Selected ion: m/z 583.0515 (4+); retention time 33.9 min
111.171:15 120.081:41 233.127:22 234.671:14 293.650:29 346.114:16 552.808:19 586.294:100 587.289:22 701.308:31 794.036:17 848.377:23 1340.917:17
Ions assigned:
586.294  y5
293.650  y5++
701.308  y6 +D
848.377  y7 +F
552.808  b10-H2O++
120.081  Imm-F
Putative IDs:
* KAHELDLLTTPYVFDPDQAR, 60%
Observed mass: 2328.177 Da

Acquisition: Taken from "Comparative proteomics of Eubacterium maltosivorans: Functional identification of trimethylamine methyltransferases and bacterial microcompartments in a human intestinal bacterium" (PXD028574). The material is from Eubacterium maltosivorans. The sample: material: cells; medium: basal medium with 2.5 g/L peptone and 2.5 g/L yeast extract; treatment: betaine; dose: 20 mM; time: late exponential phase. Digestion was done with trypsin. Acquired on Orbitrap Exploris 480 with HCD.